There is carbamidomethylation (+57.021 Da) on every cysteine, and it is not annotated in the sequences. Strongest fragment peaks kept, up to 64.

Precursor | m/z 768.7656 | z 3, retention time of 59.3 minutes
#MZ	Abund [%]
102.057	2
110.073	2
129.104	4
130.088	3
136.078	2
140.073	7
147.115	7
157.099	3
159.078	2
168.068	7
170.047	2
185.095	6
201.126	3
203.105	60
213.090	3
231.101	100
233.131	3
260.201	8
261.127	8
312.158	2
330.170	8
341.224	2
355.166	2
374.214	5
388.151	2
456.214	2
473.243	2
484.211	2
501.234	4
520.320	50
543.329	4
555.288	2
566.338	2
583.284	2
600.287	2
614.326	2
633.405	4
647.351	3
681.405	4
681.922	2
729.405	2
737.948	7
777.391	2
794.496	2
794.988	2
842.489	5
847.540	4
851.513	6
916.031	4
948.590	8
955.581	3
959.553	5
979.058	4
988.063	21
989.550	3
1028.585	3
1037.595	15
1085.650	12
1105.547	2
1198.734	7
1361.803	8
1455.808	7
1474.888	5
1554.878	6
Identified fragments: 231.101 -> b2; 203.105 -> a2; 520.320 -> y4; 988.063 -> y17++; 1037.595 -> y18++; 1085.650 -> y9; 1361.803 -> y11; 948.590 -> y8; 330.170 -> b3; 260.201 -> y2; 261.127 -> internal PY; 147.115 -> y1; 1198.734 -> y10; 737.948 -> y12++; 851.513 -> y14++; 1474.888 -> y12; 959.553 -> y16++; 374.214 -> internal IPY; 681.405 -> y11++; 633.405 -> y5; 543.329 -> y9++; 916.031 -> y15++; 847.540 -> y7; 979.058 -> y17-H2O++; 129.104 -> y1-H2O; 213.090 -> b2-H2O; 233.131 -> internal PY-CO; 157.099 -> internal VG; 130.088 -> y1-NH3; 1028.585 -> y18-H2O++; 110.073 -> H immonium; 388.151 -> internal GSEN; 136.078 -> Y immonium; 794.496 -> y13++; 102.057 -> E immonium; 341.224 -> internal NIL; 456.214 -> b5-H2O; 312.158 -> b3-H2O
ID: TEVGSENILYLHTTLIPYIK (confident)
Elemental formula: C107H170N24O32; Calculated monoisotopic mass: 2303.2413 Da; Bonds covered: 16 of 19; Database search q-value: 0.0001; Source protein: CTP synthase (pyrG, A0A1D2JY35); Residues: 163-182; Precursor neutral mass: 2303.275 Da; Residues whose order the peaks leave open: T1-E2, T14-L15, P17-Y18

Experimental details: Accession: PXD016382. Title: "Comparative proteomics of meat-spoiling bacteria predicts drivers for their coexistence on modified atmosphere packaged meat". Sample conditions: material: bacterial cells; medium: meat simulation medium; time: exponential growth phase. Digestion protease: trypsin. MS/MS on Q Exactive HF-X, fragmentation by HCD.